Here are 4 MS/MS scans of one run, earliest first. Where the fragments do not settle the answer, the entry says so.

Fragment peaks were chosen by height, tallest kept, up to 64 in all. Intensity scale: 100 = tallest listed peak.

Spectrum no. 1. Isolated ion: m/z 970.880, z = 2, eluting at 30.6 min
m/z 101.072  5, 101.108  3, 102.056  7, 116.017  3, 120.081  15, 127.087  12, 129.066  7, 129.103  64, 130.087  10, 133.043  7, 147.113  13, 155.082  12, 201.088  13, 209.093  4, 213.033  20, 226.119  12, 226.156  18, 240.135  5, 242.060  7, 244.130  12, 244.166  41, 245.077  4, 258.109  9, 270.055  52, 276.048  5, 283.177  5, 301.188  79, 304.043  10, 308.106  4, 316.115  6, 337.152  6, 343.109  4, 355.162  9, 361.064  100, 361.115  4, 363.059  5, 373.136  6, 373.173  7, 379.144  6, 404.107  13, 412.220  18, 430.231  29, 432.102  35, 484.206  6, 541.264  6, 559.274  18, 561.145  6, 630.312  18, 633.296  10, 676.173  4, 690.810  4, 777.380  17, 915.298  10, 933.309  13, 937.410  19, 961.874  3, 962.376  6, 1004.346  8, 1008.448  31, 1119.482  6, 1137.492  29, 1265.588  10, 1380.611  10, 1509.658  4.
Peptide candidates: no peptide assigned

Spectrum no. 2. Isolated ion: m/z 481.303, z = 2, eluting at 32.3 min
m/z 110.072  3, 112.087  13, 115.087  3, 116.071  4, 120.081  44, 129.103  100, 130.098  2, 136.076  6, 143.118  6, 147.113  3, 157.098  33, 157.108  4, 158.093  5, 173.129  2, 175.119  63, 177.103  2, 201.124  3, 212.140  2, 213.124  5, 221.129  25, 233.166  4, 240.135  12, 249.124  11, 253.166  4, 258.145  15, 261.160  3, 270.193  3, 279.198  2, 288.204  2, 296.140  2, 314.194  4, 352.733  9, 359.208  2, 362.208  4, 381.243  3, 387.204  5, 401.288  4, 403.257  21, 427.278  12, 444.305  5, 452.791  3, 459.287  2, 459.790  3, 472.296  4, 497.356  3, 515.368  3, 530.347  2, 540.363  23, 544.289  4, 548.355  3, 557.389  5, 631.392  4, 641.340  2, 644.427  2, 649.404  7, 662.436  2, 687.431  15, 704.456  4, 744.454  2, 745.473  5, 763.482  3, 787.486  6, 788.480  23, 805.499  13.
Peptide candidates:
* GVTFLLRR - 99%
Interpreted peaks: 175.119: y1, 444.305: y3, 557.389: y4, 279.198: y4++, 704.456: y5, 352.733: y5++, 805.499: y6, 403.257: y6++, 452.791: y7++, 157.098: b2, 258.145: b3, 787.486: b7, 157.108: y1-H2O, 158.093: y1-NH3, 314.194: y2-NH3, 427.278: y3-NH3, 540.363: y4-NH3, 687.431: y5-NH3, 788.480: y6-NH3, 240.135: b3-H2O, 387.204: b4-H2O, 129.103: a2, 472.296: prec-H2O++, 173.129: internal-VT-CO, 201.124: internal-VT, 221.129: internal-TF-CO, 233.166: internal-FL-CO, 249.124: internal-TF, 261.160: internal-FL, 270.193: internal-LR, 362.208: internal-TFL, 530.347: internal-FLLR, 112.087: immonium R-NH3, 120.081: immonium F

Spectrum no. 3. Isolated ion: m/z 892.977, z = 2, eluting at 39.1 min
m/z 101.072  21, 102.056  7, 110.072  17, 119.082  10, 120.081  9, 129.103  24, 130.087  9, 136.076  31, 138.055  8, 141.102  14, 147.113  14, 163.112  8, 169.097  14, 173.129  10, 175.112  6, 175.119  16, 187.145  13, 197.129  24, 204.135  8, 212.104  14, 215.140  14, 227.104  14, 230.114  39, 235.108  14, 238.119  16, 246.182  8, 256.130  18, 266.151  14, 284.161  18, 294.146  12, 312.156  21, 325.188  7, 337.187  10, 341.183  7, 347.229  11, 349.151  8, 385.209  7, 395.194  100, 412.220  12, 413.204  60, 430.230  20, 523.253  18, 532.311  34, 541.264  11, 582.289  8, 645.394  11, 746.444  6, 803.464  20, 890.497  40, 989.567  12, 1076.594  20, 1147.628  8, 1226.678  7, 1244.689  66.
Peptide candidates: none found

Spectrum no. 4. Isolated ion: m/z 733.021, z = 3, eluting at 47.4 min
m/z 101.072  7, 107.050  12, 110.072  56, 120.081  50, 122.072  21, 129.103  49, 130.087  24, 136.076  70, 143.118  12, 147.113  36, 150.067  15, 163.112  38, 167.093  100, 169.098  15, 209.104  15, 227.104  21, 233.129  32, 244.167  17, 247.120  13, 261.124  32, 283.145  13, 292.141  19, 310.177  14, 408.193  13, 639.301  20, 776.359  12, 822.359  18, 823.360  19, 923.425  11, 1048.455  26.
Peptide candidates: unassigned

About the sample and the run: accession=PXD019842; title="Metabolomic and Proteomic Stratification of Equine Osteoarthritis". The analysed material came from Equus caballus. enzyme=trypsin. MS used: Q Exactive.